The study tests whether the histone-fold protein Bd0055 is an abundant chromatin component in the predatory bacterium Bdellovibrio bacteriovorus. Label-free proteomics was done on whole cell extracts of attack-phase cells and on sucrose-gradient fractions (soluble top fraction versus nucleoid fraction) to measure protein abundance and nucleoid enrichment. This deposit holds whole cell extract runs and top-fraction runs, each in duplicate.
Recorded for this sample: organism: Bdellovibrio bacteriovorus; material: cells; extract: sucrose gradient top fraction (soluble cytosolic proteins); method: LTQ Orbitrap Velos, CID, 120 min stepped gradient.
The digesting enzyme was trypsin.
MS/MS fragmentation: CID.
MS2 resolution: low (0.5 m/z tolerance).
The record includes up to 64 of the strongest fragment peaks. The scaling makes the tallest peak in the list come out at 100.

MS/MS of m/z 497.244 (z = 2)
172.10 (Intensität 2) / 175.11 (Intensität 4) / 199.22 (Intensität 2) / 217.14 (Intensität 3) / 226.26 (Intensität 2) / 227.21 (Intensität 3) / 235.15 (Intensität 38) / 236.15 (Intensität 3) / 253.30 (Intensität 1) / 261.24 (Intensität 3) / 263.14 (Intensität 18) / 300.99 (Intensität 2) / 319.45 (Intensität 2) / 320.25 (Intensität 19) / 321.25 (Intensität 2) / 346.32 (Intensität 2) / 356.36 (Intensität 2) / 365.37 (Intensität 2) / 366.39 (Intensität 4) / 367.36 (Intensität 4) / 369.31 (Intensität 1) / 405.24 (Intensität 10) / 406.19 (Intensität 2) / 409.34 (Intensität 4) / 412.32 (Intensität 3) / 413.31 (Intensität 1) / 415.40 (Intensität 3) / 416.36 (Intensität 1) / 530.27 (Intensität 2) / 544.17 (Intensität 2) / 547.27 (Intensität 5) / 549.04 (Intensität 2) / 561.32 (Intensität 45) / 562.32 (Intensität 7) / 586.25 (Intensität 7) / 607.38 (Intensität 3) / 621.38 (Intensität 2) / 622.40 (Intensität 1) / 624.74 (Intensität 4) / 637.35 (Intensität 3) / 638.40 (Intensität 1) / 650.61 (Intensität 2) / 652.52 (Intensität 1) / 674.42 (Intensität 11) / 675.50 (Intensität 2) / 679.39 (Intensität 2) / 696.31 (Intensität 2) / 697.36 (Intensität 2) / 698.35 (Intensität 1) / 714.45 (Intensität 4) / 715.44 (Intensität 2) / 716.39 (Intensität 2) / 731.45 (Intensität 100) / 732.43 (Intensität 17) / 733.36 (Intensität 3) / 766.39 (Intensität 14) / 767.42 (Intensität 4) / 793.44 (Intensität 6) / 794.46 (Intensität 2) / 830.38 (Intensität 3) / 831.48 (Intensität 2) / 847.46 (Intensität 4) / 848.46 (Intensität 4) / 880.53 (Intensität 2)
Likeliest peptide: DFGLNWNK (prob. 99%)
Mods: none | Theoretical neutral mass: 992.4716 Da | Intensity explained: 71% | Bonds covered: 6 of 7 | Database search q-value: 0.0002 | Neutral mass: 992.473 Da
Ion assignments: 235.15 (a2), 261.24 (y2), 263.14 (b2), 320.25 (b3), 366.39 (y6^2), 405.24 (a4), 547.27 (b5), 561.32 (y4), 562.32 (y4+i), 674.42 (y5), 675.50 (y5+i), 714.45 (y6-NH3), 731.45 (y6), 732.43 (y6+i), 733.36 (b6), 830.38 (b7-NH3), 831.48 (b7-NH3+i), 847.46 (b7)